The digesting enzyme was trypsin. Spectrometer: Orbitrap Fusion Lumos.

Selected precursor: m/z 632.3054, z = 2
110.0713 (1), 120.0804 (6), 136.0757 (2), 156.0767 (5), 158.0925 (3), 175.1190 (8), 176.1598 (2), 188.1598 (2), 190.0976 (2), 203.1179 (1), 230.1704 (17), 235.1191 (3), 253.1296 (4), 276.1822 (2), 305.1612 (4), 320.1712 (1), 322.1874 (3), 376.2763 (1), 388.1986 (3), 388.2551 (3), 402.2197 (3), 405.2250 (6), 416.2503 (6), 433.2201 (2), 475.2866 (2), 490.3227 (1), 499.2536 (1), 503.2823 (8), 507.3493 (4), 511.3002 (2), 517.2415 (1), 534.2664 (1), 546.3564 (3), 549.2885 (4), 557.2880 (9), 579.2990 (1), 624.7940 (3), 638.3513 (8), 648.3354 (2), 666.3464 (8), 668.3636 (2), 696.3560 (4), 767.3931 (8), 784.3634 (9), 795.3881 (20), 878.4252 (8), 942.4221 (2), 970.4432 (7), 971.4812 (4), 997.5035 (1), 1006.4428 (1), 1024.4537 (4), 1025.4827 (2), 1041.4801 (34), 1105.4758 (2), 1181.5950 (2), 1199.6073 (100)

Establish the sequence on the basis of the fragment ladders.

Given a precursor m/z of 632.3054 and a charge of 2+, the neutral mass equals 1262.596 Da.

b ladder, starting at 1.007 for a proton, read from the N-terminus:
b1 416.2503: +415.2430 = W with the terminal +229.16
b2 503.2823: +87.0320 = S
b3 666.3464: +163.0641 = Y
b4 795.3881: +129.0417 = E
b5 942.4221: +147.0340 = M(+15.99)
The whole peptide (MH+ - H2O) lies 303.17 above the last b ion, matching a gap, perhaps F + R

Reading, N- to C-terminus: [+229.1629]-WSYEM[+15.9949][gap 303.17] (unresolved stretches are given as masses).

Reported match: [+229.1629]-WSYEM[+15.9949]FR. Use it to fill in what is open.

303.17 = FR (calculated 303.170)
Total: 1262.596 Da calculated, 1262.596 Da from the precursor.

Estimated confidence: confident
Annotated peaks:
795.3881  b4
230.1704  whole tag
784.3634  y6-CH4SO
666.3464  b3
767.3931  a4
175.1190  y1
638.3513  a3
878.4252  b5-CH4SO
503.2823  b2
405.2250  y3-CH4SO
120.0804  F immonium
416.2503  b1
305.1612  y2-NH3
388.2551  a1
158.0925  y1-NH3
322.1874  y2
136.0757  Y immonium
648.3354  b3-H2O
942.4221  b5
475.2866  a2
534.2664  y4-CH4SO